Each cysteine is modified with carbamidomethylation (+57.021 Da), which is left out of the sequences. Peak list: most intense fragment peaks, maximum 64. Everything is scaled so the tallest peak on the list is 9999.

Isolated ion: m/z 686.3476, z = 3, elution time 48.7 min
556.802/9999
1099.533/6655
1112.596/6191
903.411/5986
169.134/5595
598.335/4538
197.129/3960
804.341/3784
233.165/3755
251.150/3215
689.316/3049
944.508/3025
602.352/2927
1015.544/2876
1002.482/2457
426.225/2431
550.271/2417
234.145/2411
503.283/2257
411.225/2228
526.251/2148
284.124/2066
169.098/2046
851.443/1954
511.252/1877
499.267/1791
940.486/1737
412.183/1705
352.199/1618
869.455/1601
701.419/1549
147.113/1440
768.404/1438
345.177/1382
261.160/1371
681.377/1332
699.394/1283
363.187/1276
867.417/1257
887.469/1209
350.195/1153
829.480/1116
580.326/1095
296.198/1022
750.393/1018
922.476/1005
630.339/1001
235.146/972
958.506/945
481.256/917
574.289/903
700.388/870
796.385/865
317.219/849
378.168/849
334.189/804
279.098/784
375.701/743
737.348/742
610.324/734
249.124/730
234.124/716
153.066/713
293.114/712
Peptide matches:
1. LHTFVTSTAPVVDYYESK [99%]
Formula: C95H141N21O30 | Calculated mass: 2056.0153 Da | Precursor mass error: +2.7 ppm | Share of listed intensity explained: 57% | Backbone bonds with an ion: 15 of 17 | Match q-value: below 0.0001 | Measured neutral mass: 2056.021 Da
Annotation: 147.113 is y1, 169.098 is AP internal, 169.134 is PV-CO internal, 197.129 is PV internal, 234.145 is y2, 249.124 is TF internal, 251.150 is b2, 279.098 is DY internal, 293.114 is YE internal, 296.198 is PVV internal, 334.189 is b3-H2O, 345.177 is y3-H2O, 350.195 is b6++, 352.199 is b3, 363.187 is y3, 378.168 is VDY internal, 411.225 is PVVD internal, 481.256 is b4-H2O, 499.267 is b4, 526.251 is y4, 550.271 is y9++, 574.289 is PVVDY internal, 580.326 is b5-H2O, 598.335 is b5, 681.377 is b6-H2O, 689.316 is y5, 737.348 is PVVDYY internal, 768.404 is b7-H2O, 804.341 is y6, 869.455 is b8-H2O, 887.469 is b8, 903.411 is y7, 940.486 is b9-H2O, 958.506 is b9, 1002.482 is y8, 1099.533 is y9
Likely interfering peptide: IFPADQVVGEAVK, charge 2, m/z 686.88; its peaks: 261.160 is b2, 317.219 is y3, 503.283 is y5, 602.352 is y6, 701.419 is y7, 829.480 is y8, 944.508 is y9, 1015.544 is y10, 1112.596 is y11

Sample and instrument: Protein digestion was performed with trypsin. Dissociation method: HCD.